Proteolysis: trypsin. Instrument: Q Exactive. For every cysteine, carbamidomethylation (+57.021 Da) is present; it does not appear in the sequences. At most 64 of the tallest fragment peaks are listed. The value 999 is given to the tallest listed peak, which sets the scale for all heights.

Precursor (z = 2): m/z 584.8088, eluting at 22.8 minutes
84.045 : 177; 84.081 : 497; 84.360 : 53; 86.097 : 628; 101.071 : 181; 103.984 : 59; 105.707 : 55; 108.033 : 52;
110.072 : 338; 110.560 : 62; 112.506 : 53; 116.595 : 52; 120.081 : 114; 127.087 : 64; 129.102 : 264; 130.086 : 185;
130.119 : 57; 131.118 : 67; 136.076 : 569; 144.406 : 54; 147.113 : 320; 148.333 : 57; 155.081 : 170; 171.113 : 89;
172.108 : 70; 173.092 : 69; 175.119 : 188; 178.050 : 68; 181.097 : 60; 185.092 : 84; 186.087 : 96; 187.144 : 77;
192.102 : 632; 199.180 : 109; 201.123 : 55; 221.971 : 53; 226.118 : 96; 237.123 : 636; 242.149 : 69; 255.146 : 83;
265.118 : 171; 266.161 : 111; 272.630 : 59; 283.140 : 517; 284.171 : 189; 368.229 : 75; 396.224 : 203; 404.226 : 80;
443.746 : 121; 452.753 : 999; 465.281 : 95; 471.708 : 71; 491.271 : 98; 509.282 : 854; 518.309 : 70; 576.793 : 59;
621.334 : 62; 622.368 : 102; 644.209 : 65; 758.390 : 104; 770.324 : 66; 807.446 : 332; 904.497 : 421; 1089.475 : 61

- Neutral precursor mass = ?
  The value is 1167.603 Da, the product of (m/z − 1.00728) and 2.

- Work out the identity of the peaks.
  y1 +K 147.113
y2 +H 284.171
y4 +PQ 509.282
y5 +L 622.368
y7 +GQ 807.446
y7^2+ 404.226
y8 +P 904.497
y8^2+ 452.753
b2 +YT 265.118
y1-H2O 129.102
y1-NH3 130.086
y2-H2O 266.161
y4-H2O 491.271
a2 237.123
int PG-CO 127.087
int PG 155.081
int GQ 186.087
int PQ 226.118
int QL 242.149
int PGQ 283.140
int PGQL 396.224
int PGQLPQ 621.334
immonium Q-NH3 84.045
immonium K-NH3 84.081
immonium L/I 86.097
immonium Q 101.071
immonium H 110.072
immonium Y 136.076

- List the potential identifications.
  YTPGQLPQHK
Confidence: firm, 99%
Lower-ranked matches: -

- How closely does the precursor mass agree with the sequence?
  The error is -0.5 ppm, given a calculated m/z of 584.8091.

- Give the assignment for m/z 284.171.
  The peak at m/z 284.171 is the ion y2, which here means the last 2 residues (HK), charge 1+.